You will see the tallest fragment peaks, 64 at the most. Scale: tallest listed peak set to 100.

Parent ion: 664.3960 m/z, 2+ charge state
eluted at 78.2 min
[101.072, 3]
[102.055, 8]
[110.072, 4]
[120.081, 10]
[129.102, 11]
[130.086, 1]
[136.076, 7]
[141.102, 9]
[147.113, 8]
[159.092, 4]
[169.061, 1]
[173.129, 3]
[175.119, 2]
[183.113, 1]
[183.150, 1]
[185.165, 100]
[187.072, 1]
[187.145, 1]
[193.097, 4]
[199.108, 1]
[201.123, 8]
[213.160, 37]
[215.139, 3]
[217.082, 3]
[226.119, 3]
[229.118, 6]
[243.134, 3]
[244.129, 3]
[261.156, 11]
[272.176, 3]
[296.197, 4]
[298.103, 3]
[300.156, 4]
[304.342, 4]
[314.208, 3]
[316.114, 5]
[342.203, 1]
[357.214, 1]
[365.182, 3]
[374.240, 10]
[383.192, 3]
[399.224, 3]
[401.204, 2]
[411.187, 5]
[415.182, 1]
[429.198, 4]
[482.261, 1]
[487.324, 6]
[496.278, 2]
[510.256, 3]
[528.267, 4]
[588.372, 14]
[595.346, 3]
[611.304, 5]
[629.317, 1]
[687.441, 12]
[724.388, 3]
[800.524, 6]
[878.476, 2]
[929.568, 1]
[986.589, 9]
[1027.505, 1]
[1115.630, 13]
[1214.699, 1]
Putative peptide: LVEGEIVTILNK
Est. probability: 0.99
Lower-ranked matches: n/a
Error: +1.2 ppm
Bond coverage: 11 of 11
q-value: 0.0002
Precursor neutral mass: 1326.777 Da
Stretches of unproven order: none
Ion assignments: y1 at 147.113; y2 at 261.156; y3 at 374.240; y4 at 487.324; y5 at 588.372; y6 at 687.441; y7 at 800.524; y8 at 929.568; y9 at 986.589; y10 at 1115.630; y11 at 1214.699; b2 at 213.160; b3 at 342.203; b4 at 399.224; b5 at 528.267; y1-H2O at 129.102; y1-NH3 at 130.086; y2-NH3 at 244.129; y3-NH3 at 357.214; b5-H2O at 510.256; a2 at 185.165; a3 at 314.208; int. EG-H2O at 169.061; int. VT-CO at 173.129; int. VT-H2O at 183.113; int. EG at 187.072; int. TI-CO at 187.145; int. VT at 201.123; int. TI at 215.139; int. VE at 229.118; int. EI at 243.134; int. EGE-H2O at 298.103; int. GEI at 300.156; int. EGE at 316.114; int. VEGE at 415.182; int. EGEI at 429.198; imm. E at 102.055

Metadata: Digested with trypsin. What were the spectra measured on? Q Exactive.